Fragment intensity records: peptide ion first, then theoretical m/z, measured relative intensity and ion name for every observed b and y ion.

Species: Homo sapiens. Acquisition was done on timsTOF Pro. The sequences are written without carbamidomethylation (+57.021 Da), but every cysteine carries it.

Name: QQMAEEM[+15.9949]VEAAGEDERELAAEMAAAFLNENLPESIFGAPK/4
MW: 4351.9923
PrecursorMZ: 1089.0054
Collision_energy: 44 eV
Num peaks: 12
244.166 77 y2
459.202 7 b4
519.293 30 y5
632.377 21 y6
764.904 100 y14 2+
945.504 40 y9
963.391 34 b8
1067.457 70 b19 2+
1167.497 53 b21 2+
1304.054 63 b24 2+
1413.107 50 b26 2+
1675.869 7 y15

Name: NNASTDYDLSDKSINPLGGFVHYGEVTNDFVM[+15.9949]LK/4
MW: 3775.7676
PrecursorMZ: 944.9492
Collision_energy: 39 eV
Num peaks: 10
300.130 46 b3
387.162 43 b4
784.874 37 y13 2+
882.439 26 y7
936.453 72 y16 2+
964.964 73 y17 2+
1021.506 54 y18 2+
1070.033 100 y19 2+
1127.054 71 y20 2+
1431.682 35 y12

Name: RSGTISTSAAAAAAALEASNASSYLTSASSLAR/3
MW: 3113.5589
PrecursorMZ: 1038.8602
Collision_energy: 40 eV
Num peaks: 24
446.272 53 y4
466.743 68 b10 2+
533.304 47 y5
573.299 75 b13 2+
604.341 61 y6
608.818 81 b14 2+
644.336 58 b15 2+
691.373 27 y7
700.878 89 b16 2+
792.421 34 y8
800.918 100 b18 2+
844.434 8 b19 2+
857.916 83 y17 2+
901.456 60 b20 2+
905.505 51 y9
936.974 51 b21 2+
980.490 37 b22 2+
1068.568 56 y10
1105.538 63 b24 2+
1127.569 37 y24 2+
1145.591 46 b13
1155.600 34 y11
1216.628 61 b14
1242.632 49 y12

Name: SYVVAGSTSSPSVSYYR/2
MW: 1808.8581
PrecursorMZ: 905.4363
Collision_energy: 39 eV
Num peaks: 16
350.171 92 b3
449.239 100 b4
501.246 45 y3
520.277 72 b5
577.298 86 b6
588.278 94 y4
687.346 51 y5
765.378 24 b8
871.431 85 y7
939.442 79 b10
958.463 61 y8
1045.495 50 y9
1146.543 9 y10
1233.575 53 y11
1290.596 43 y12
1361.633 45 y13